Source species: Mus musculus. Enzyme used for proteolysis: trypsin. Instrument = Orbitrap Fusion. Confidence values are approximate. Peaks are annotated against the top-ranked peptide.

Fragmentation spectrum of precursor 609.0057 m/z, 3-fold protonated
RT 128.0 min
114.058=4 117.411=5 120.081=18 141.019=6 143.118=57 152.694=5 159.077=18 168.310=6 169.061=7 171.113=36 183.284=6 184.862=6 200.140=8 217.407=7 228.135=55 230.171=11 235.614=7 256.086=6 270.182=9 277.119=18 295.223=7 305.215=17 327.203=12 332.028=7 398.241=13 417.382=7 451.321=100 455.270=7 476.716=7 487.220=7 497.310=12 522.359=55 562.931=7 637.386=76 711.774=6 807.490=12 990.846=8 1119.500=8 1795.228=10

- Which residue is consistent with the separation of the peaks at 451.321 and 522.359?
  The residue matching the gap of 71.038 is alanine (A), residue mass 71.037.

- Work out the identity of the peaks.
  451.321 (y1), 522.359 (y2), 637.386 (y3), 807.490 (y5), 171.113 (b2), 270.182 (b3), 398.241 (b4), 497.310 (b5), 143.118 (a2), 159.077 (internal GT), 200.140 (internal VQ-CO), 228.135 (internal VQ), 277.119 (internal FE), 327.203 (internal VVQ), 120.081 (Imm-F), 305.215 (whole tag)

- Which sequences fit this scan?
  AVVQVFEGTSGIDAK[TMTpro]
How sure: 99%
Alternative assignments: none found

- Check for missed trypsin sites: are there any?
  No missed sites.

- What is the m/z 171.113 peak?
  Ion b2 is the peak at m/z 171.113: the first 2 residues (AV), charge 1+.